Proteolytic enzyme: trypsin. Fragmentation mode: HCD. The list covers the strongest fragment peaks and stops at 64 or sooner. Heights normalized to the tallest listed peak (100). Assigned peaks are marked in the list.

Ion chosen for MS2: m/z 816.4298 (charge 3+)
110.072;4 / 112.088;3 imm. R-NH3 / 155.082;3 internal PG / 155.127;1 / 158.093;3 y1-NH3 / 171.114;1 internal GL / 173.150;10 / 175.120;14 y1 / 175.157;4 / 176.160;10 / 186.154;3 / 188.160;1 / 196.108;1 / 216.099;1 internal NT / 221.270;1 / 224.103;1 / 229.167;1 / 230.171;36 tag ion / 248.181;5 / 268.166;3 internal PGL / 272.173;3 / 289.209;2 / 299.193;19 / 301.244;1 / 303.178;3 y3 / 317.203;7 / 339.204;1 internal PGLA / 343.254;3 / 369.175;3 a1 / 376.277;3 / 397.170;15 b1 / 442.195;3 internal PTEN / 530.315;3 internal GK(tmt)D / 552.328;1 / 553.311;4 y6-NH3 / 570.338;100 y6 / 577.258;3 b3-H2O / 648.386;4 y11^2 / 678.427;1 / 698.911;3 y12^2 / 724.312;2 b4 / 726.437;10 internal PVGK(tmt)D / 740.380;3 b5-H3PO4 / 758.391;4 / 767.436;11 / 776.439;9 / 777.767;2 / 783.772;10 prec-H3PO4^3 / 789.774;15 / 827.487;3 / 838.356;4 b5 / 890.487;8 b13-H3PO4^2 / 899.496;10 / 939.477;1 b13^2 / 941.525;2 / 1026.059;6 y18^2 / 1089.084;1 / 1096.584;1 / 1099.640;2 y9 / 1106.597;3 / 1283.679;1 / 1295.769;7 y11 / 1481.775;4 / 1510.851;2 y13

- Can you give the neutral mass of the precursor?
  (m/z − 1.00728) × 3 = 2446.268 Da.

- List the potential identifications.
  (tmt)-S(ph)PTENVNTPVGK(tmt)DPGLAGR
Match confidence: confident, 98%

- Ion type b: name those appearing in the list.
  b1, b4, b5 and b13.

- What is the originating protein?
  MAP kinase-activating death domain protein (Madd, Q80U28), residues 1058 to 1076.

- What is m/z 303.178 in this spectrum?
  That's y3 at m/z 303.178, in other words the last 3 residues (AGR), charge 1+.

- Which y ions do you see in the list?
  y1, y3, y6, y9, y11, y12, y13 and y18.